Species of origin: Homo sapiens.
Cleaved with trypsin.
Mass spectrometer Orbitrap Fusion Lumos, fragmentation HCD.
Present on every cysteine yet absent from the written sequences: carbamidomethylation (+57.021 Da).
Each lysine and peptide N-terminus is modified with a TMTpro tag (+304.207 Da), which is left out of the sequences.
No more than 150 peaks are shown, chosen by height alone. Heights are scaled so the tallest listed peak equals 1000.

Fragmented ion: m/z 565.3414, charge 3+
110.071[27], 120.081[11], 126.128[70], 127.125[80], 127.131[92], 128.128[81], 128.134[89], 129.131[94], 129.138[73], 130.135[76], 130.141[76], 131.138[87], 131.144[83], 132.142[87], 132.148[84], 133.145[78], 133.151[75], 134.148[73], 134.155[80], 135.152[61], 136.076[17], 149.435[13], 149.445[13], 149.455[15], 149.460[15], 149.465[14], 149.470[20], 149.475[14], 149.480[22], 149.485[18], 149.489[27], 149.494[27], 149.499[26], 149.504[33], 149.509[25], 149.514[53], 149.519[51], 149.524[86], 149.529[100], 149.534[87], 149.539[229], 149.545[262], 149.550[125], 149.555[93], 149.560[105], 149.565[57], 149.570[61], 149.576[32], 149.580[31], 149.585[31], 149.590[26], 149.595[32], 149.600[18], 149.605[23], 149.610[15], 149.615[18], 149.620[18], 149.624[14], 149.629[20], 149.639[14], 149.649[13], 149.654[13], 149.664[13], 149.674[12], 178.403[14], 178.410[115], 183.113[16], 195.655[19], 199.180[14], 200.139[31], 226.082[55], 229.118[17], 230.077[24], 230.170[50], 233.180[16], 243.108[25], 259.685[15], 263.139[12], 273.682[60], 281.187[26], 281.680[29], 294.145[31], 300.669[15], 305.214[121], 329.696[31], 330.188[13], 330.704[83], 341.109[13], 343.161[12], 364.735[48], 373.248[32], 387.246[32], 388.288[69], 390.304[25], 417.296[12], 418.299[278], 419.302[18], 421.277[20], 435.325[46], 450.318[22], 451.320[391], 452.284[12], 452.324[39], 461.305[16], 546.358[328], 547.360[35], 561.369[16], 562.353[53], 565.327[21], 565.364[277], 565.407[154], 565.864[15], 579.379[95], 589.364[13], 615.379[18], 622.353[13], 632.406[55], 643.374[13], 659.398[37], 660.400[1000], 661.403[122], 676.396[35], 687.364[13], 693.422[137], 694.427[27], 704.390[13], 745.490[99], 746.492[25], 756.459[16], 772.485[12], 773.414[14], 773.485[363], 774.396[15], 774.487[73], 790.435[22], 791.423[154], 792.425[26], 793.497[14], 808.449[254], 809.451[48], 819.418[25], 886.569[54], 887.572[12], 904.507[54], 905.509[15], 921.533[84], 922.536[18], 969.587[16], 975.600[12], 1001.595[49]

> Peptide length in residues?
9 residues long.

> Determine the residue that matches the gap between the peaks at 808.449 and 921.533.
Gap of 113.084 observed, consistent with residue mass 113.084 for leucine or isoleucine (L/I).

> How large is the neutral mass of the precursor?
1693.002 Da, where the mass equals 3 times (m/z − 1.00728).

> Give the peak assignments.
* 451.320 = y(1) +K
* 579.379 = y(2) +Q
* 693.422 = y(3) +N
* 808.449 = y(4) +D
* 921.533 = y(5) +I
* 418.299 = b(1) +L
* 546.358 = b(2) +Q
* 660.400 = b(3) +N
* 773.485 = b(4) +I
* 886.569 = b(5) +I
* 1001.595 = b(6) +D
* 561.369 = y(2)-H2O
* 562.353 = y(2)-NH3
* 281.680 = y(2)-NH3^2
* 676.396 = y(3)-NH3
* 790.435 = y(4)-H2O
* 791.423 = y(4)-NH3
* 904.507 = y(5)-NH3
* 643.374 = b(3)-NH3
* 756.459 = b(4)-NH3
* 390.304 = a(1)
* 632.406 = a(3)
* 745.490 = a(4)
* 229.118 = int ID
* 230.077 = int DN
* 243.108 = int QN
* 343.161 = int IDN
* 305.214 = cleaved tag
* 126.128 = reporter
* 127.125 = reporter
* 127.131 = reporter
* 128.128 = reporter
* 128.134 = reporter
* 129.131 = reporter
* 129.138 = reporter
* 130.135 = reporter
* 130.141 = reporter
* 131.138 = reporter
* 131.144 = reporter
* 132.142 = reporter
* 132.148 = reporter
* 133.145 = reporter
* 133.151 = reporter
* 134.148 = reporter
* 134.155 = reporter
* 135.152 = reporter
* 419.302 = b(1)+i
* 452.324 = y(1)+i
* 547.360 = b(2)+i
* 661.403 = b(3)+i
* 694.427 = y(3)+i
* 746.492 = a(4)+i
* 774.487 = b(4)+i
* 792.425 = y(4)-NH3+i
* 809.451 = y(4)+i
* 887.572 = b(5)+i
* 905.509 = y(5)-NH3+i
* 922.536 = y(5)+i

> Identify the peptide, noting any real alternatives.
LQNIIDNQK
Confidence in the match: firm

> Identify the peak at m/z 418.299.
The ion b(1) gives the peak at m/z 418.299; it corresponds to the first residue (L), charge 1+.

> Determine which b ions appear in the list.
b1, b2, b3, b4, b5 and b6.

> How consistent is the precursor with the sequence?
The calculated m/z equals 565.3413; accordingly, the error equals +0.2 ppm.

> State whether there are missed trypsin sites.
None.